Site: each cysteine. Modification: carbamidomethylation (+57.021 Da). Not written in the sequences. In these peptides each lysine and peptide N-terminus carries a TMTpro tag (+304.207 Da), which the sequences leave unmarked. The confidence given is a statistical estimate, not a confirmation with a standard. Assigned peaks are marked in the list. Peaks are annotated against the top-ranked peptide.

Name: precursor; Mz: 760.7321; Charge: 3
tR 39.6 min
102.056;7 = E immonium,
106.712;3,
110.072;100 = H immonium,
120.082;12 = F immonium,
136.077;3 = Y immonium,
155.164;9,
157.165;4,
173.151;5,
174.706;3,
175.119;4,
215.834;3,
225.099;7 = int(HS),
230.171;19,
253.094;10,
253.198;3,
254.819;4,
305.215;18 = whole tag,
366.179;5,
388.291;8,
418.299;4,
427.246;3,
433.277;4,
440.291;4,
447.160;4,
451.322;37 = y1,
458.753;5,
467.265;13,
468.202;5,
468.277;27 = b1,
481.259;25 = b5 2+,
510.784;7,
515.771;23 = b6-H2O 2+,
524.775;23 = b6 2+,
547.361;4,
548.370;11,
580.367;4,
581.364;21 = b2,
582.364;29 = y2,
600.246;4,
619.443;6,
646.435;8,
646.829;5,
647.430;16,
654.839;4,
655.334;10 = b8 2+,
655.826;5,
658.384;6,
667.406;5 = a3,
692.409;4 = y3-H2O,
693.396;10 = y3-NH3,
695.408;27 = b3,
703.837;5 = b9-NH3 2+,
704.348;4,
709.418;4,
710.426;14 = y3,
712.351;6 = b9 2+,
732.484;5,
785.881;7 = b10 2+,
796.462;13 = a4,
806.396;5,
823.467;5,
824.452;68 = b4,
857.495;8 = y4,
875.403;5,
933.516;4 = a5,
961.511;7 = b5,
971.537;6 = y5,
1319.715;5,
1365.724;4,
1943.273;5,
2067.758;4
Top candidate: YINEHSFNNFQMK - 0.99
Elemental formula: C91[13C]14H156N22[15N]4O28S
Mass error: +4.0 ppm
Explained intensity: 68%
Cleavages seen: 11 of 12
Protein's organism: Mus musculus
Stretches of unproven order: F7-N8

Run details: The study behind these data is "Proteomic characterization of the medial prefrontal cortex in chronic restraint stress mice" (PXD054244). Source organism: Mus musculus. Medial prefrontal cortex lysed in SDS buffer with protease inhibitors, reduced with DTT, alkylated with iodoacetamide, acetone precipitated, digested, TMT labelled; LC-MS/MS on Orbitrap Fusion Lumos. Digestion protease: trypsin. Instrument of acquisition: Orbitrap Fusion Lumos.